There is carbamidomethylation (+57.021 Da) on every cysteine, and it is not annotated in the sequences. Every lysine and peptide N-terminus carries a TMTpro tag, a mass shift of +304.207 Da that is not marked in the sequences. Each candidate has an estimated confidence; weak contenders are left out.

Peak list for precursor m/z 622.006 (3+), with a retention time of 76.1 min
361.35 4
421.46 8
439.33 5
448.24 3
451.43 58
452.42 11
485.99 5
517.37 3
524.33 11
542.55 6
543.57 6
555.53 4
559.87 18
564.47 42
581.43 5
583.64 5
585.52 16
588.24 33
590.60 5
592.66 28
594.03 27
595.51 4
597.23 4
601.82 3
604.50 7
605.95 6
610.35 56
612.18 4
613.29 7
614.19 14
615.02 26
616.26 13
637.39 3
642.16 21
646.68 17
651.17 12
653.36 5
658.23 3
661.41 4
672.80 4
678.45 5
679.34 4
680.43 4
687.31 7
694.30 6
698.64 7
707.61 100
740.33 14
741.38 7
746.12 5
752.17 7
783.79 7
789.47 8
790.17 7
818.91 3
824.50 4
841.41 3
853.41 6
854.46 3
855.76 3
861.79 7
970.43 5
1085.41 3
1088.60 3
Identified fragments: y1 451.43; y1+i 452.42; y2 564.47; b2 581.43; b7²⁺ 594.03; b8²⁺ 651.17; y3 678.45; b3 694.30; b9²⁺ 707.61; b4 841.41; b5 970.43; b6 1085.41
Sequence: EM[+15.9949]IFEDTNLK (confident)
Formula: C70[13C]14H136N14[15N]4O26S | Monoisotopic mass: 1862.9945 Da | Share of listed intensity explained: 37% | Bonds covered: 8 of 9 | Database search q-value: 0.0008 | Observed mass: 1862.996 Da | Order taken from the database: E1-M2

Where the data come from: Sample origin: Homo sapiens. The study maps ERK-dependent protein and phosphosite changes in KRAS mutant pancreatic cancer cell lines treated with the selective ERK1/2 inhibitor SCH772984 or DMSO for 1 and 24 h. Each cell line forms one TMTpro 16-plex set (quadruplicates per condition and time), fractionated by high-pH reversed phase and analysed for global proteome and Fe-NTA/TiO2-enriched phosphoproteome. Conditions of this sample: material: cultured cells; health: pancreatic ductal adenocarcinoma (KRAS mutant); extract: total peptides (global proteome); multiplexed conditions: SCH772984 1 uM vs vehicle (DMSO), 1 h and 24 h; fraction: 16. Proteins were cut into peptides with trypsin. MS instrument: Orbitrap Fusion Lumos | fragmentation: CID. Fragment m/z values are accurate only to about 0.5.